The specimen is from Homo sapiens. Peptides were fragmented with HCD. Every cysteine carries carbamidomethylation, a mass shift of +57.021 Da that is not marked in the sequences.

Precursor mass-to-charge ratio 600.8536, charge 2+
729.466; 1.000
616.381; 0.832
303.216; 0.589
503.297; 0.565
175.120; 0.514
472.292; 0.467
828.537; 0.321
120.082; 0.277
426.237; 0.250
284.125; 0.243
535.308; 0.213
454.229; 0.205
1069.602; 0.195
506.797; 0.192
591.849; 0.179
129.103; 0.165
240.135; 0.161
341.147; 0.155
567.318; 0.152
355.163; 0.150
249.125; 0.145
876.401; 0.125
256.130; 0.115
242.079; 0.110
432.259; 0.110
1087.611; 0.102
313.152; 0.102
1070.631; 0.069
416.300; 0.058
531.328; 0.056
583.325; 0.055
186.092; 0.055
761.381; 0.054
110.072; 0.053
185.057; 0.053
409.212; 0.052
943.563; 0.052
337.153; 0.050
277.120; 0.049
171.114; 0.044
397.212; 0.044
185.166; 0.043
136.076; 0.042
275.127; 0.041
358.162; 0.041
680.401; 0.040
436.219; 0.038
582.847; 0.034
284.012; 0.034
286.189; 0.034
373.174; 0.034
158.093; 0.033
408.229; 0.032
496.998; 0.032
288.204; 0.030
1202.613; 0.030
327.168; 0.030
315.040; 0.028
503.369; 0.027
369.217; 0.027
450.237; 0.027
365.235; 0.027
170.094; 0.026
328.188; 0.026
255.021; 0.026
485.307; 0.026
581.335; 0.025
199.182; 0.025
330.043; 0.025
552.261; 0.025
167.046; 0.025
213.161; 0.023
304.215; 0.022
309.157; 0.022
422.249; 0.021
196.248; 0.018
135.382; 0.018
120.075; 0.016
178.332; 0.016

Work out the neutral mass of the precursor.
1199.693 Da, where the mass equals 2 times (m/z − 1.00728).

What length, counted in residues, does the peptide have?
Number of residues: 11.

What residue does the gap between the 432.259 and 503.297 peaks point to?
A gap of 71.038 fits alanine (A), residue mass 71.037.

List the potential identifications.
IGSDVLLAEKR [99%]

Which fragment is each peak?
158.093: y1-NH3, 171.114: b2, 175.120: y1, 185.166: VL-CO internal, 213.161: VL internal, 240.135: b3-H2O, 286.189: y2-NH3, 303.216: y2, 328.188: DVL internal, 355.163: b4-H2O, 365.235: y6++, 373.174: b4, 432.259: y3, 454.229: b5-H2O, 503.297: y4, 506.797: y9-H2O++, 535.308: y10-H2O++, 567.318: b6-H2O, 591.849: parent-H2O++, 616.381: y5, 680.401: b7-H2O, 729.466: y6, 828.537: y7, 943.563: y8, 1069.602: y10-H2O, 1087.611: y10